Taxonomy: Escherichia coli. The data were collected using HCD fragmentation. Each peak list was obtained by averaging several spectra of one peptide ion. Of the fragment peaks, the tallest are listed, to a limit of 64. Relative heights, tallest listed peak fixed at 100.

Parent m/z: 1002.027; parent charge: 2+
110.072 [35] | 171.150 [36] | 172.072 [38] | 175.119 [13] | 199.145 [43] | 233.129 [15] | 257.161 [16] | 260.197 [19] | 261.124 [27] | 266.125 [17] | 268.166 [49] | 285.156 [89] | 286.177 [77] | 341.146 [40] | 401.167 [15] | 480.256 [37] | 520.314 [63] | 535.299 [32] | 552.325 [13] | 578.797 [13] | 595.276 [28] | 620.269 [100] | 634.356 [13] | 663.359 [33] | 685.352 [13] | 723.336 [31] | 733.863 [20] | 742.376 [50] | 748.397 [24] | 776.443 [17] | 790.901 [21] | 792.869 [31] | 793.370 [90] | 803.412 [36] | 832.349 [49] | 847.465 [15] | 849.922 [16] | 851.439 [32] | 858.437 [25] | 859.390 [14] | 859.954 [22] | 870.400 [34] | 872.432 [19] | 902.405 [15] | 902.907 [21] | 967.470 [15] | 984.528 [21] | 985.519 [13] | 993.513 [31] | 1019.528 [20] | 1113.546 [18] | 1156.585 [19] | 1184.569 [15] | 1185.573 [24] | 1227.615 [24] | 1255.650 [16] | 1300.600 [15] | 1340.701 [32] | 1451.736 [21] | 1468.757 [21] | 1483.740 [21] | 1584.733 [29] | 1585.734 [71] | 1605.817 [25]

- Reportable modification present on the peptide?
  No reportable modification.

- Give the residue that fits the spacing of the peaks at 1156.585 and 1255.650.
  A difference of 99.065 is observed; it matches valine (V), residue mass 99.068.

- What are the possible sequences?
  NGIIHQLNEHVNNPYIK (0.99)

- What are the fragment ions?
  110.072	imm. H
172.072	b2
233.129	int PY-CO
257.161	a3
260.197	y2
261.124	int PY
266.125	int HQ
285.156	b3
520.314	y4
535.299	b5
578.797	b10^2+
634.356	y5
663.359	b6
685.352	b12^2+
733.863	b13-NH3^2+
742.376	b13^2+
748.397	y6
776.443	b7
790.901	b14^2+
803.412	y13^2+
847.465	y7
851.439	y14-NH3^2+
859.954	y14^2+
872.432	b15^2+
984.528	y8
985.519	y8 13C
993.513	prec-NH3^2+
1019.528	b9
1156.585	b10
1227.615	y10
1255.650	b11
1340.701	y11
1451.736	y12-NH3
1468.757	y12
1483.740	b13
1605.817	y13

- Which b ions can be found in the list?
  b2, b3, b5, b6, b7, b9, b10, b11, b12, b13, b14 and b15.

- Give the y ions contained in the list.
  y2, y4, y5, y6, y7, y8, y10, y11, y12, y13 and y14.